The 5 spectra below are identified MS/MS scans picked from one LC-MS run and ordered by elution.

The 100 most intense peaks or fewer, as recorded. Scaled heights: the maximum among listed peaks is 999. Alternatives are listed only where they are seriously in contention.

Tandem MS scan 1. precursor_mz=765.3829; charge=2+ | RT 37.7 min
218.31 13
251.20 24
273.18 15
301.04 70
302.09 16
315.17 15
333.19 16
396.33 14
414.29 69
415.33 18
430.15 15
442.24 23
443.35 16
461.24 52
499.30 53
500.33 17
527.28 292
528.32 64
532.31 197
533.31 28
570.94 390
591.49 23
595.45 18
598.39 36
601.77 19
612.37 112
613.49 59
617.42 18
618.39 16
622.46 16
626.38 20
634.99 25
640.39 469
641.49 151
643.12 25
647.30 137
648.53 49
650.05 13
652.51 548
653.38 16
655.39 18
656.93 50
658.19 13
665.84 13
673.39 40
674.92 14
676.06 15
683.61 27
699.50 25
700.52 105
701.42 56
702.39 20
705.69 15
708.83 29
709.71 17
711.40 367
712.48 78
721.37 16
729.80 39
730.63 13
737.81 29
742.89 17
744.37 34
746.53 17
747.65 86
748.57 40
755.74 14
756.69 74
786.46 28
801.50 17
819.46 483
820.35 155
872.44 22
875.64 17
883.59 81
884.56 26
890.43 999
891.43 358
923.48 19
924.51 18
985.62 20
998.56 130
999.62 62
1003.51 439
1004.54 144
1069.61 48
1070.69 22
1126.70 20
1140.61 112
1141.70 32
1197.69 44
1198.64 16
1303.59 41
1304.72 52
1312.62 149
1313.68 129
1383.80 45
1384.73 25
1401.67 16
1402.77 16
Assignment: LIYHIAGDDAGADAK (high, 99%)
PTMs: none
Chemical formula: C67H104N18O23
Explained intensity: 80%
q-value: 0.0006
Source protein: Threonine synthase (SAMN02745229_03734, A0A1M6EI46)
Residues: 333-347
Organism: Butyrivibrio fibrisolvens
Interpreted peaks: 890.43 y10, 652.51 y13 2+, 819.46 y9, 640.39 b5, 1003.51 y11, 570.94 y12 2+, 711.40 b6, 891.43 y10 isotope, 527.28 b4, 532.31 y6, 820.35 y9 isotope, 641.49 b5 isotope, 1312.62 b13, 1004.54 y11 isotope, 647.30 y7, 998.56 b9, 1313.68 b13 isotope, 612.37 a5, 1140.61 y12, 883.59 b8, 712.48 b6 isotope, 528.32 b4 isotope, 999.62 b9 isotope, 499.30 a4, 461.24 y5, 1069.61 b10, 1383.80 b14, 1197.69 b12, 1303.59 y13, 744.37 y8-H2O, 1141.70 y12 isotope, 708.83 y14 2+, 533.31 y6 isotope, 884.56 b8 isotope, 1384.73 b14 isotope, 1070.69 b10 isotope, 872.44 y10-H2O, 985.62 y11-H2O, 1198.64 b12 isotope

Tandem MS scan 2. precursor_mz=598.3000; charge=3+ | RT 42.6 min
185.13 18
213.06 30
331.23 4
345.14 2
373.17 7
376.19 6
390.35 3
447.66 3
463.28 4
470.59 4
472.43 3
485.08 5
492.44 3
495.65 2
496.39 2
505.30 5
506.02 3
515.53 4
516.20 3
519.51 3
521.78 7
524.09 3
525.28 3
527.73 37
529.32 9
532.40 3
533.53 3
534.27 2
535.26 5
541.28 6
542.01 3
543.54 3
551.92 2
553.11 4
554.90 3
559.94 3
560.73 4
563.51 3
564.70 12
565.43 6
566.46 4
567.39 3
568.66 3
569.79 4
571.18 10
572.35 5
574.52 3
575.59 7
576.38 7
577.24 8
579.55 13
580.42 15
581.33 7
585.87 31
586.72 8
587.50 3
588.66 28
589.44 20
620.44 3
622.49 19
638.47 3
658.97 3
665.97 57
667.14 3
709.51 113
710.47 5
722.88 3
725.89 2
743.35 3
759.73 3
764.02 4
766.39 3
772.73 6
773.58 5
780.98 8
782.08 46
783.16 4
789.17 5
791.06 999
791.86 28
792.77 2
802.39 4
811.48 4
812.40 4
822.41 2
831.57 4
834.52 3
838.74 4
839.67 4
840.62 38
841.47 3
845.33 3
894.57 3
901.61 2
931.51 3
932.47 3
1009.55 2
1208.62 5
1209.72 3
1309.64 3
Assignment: IVYSSDAYDGHLVTPR (fairly high, 90%)
PTMs: none
Chemical formula: C80H121N21O26
Explained intensity: 70%
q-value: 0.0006
Source protein: TldD protein (SAMN02745229_01034, A0A1M5WJA1)
Residues: 153-168
Organism: Butyrivibrio fibrisolvens
Interpreted peaks: 791.06 y14 2+, 709.51 y13 2+, 665.97 y12 2+, 782.08 y14-H2O 2+, 840.62 y15 2+, 213.06 b2

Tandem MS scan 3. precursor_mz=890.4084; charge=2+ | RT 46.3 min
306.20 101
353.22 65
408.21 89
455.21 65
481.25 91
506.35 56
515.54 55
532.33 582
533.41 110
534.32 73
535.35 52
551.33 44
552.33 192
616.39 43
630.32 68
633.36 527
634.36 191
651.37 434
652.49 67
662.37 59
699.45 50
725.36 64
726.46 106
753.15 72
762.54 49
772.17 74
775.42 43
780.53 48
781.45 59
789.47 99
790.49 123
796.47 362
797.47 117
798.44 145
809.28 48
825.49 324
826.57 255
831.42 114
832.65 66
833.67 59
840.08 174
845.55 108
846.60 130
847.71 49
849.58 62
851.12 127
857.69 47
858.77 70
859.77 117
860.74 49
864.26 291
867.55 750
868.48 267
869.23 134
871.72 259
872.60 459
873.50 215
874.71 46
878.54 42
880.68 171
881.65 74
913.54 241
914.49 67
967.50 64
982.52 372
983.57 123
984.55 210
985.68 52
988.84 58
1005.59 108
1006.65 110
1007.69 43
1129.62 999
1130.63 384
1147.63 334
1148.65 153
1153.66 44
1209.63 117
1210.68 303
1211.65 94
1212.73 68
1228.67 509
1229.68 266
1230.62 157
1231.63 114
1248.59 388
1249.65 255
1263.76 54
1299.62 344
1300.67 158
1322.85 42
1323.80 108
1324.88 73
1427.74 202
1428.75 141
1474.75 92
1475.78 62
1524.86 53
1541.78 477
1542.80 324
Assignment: THNQAVFDAYTPEMR (high, 99%)
PTMs: none
Chemical formula: C77H114N22O25S
Explained intensity: 63%
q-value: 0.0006
Source protein: Formate acetyltransferase (SAMN02745229_02783, A0A1M5ZWD1)
Residues: 150-164
Organism: Butyrivibrio fibrisolvens
Interpreted peaks: 1129.62 y9, 867.55 y7, 532.33 y4, 633.36 y5, 1228.67 y10, 1541.78 y13, 651.37 b6, 1248.59 b11, 1130.63 y9 isotope, 982.52 y8, 796.47 y6, 1299.62 y11, 1147.63 b10, 1542.80 y13 isotope, 868.48 y7 isotope, 1229.68 y10 isotope, 1249.65 b11 isotope, 913.54 b8, 984.55 b9, 1427.74 y12, 552.33 b5, 840.08 y14 2+, 1300.67 y11 isotope, 1148.65 b10 isotope, 798.44 b7, 1428.75 y12 isotope, 983.57 y8 isotope, 797.47 y6 isotope, 533.41 y4 isotope, 306.20 y2, 1474.75 b13, 481.25 b4, 914.49 b8 isotope, 652.49 b6 isotope, 353.22 b3, 967.50 b9-NH3, 849.58 y7-H2O, 1475.78 b13 isotope, 781.45 b7-NH3, 1524.86 y13-NH3, 985.68 b9 isotope, 780.53 b7-H2O, 616.39 y5-NH3

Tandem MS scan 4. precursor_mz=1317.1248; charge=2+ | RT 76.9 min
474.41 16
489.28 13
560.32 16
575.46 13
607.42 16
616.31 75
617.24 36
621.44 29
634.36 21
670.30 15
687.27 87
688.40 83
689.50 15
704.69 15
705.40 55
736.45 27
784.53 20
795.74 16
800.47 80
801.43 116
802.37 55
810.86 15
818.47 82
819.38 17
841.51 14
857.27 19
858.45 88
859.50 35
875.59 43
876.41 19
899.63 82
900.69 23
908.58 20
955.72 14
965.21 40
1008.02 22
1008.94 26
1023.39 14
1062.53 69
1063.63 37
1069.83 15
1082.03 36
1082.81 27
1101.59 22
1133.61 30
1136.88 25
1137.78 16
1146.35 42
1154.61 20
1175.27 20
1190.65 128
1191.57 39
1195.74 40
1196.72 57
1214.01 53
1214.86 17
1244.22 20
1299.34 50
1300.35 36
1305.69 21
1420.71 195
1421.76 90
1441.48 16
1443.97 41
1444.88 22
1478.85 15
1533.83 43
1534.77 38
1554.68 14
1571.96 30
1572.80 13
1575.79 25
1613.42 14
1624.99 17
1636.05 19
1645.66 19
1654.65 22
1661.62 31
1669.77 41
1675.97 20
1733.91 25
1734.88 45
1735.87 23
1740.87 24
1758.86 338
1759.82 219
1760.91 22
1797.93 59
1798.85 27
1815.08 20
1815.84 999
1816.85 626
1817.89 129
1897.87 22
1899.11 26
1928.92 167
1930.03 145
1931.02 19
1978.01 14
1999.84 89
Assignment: ENVQYAIGPQIDDGAYYDFVIDK (high, 99%)
PTMs: none
Chemical formula: C120H173N27O40
Explained intensity: 76%
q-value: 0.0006
Source protein: Threonine--tRNA ligase (thrS, A0A1M6AUL9)
Residues: 29-51
Organism: Butyrivibrio fibrisolvens
Interpreted peaks: 1815.84 y16, 1816.85 y16 isotope, 1758.86 y15, 1759.82 y15 isotope, 1420.71 y12, 1928.92 y17, 1930.03 y17 isotope, 1190.65 y10, 801.43 b7-NH3, 1421.76 y12 isotope, 1999.84 y18, 858.45 b8-NH3, 687.27 b6-H2O, 899.63 y7 or y16-H2O 2+, 818.47 b7, 800.47 b7-H2O, 616.31 b5-H2O, 1062.53 y8, 1797.93 y16-H2O, 1196.72 b11-NH3, 802.37 b7-NH3 isotope, 705.40 b6, 1734.88 b16, 1533.83 y13, 875.59 b8, 1146.35 y20 2+, 965.21 y17 2+, 1191.57 y10 isotope, 1534.77 y13 isotope, 1063.63 y8 isotope, 1082.03 y19 2+, 859.50 b8-NH3 isotope, 1133.61 y9, 621.44 y5, 736.45 y6, 1740.87 y15-H2O, 1735.87 b16 isotope, 1897.87 b17, 634.36 b5, 1305.69 y11, 876.41 b8 isotope, 819.38 b7 isotope

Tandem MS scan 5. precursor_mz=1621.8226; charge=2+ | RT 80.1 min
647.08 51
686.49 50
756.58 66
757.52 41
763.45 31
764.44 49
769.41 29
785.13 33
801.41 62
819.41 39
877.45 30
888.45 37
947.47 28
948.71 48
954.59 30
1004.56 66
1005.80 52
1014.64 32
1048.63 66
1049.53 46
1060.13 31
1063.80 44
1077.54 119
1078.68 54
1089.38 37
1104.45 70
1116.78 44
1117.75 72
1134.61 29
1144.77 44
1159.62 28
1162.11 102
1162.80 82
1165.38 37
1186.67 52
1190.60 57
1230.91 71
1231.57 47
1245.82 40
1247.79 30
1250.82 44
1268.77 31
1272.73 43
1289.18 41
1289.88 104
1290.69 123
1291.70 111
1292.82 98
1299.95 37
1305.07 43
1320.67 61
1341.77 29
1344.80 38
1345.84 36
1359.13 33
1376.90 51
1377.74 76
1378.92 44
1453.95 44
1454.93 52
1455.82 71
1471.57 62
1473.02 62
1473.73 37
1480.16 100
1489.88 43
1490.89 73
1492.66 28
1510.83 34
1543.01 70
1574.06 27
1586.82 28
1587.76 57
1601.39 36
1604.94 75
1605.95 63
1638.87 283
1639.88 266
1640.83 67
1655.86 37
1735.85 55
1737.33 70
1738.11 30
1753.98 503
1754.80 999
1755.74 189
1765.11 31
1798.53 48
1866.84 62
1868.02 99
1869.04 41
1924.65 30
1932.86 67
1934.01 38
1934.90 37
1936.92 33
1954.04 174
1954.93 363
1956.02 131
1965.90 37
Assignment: TALPLFIEYLQSIDPSYTLEFDWQQPK (high, 99%)
PTMs: none
Chemical formula: C154H224N32O45
Explained intensity: 32%
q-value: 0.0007
Source protein: ABC-type glycerol-3-phosphate transport system, substrate-binding protein (SAMN02745229_03482, A0A1M6DAI9)
Residues: 102-128
Organism: Butyrivibrio fibrisolvens
Interpreted peaks: 1753.98 y14, 1638.87 y13, 1639.88 y13 isotope, 1954.04 y16, 1077.54 y8, 1291.70 y10, 1289.88 b11, 1292.82 y10 isotope, 1604.94 b14, 1048.63 b9, 756.58 b7, 1605.95 b14 isotope, 801.41 y6, 1190.60 y9, 1735.85 y14-H2O, 1078.68 y8 isotope, 1454.93 y11, 1376.90 b12, 686.49 y5, 1049.53 b9 isotope, 1272.73 b11-NH3, 1489.88 b13, 757.52 b7 isotope

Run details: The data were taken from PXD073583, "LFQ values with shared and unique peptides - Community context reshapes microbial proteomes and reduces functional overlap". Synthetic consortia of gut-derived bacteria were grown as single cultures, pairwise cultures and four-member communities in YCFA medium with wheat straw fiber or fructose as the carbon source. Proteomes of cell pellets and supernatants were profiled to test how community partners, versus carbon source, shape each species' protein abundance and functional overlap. Conditions of this sample: medium: YCFA medium. enzyme=trypsin. MS/MS fragmentation: CID. Fragment tolerance: 0.5 m/z.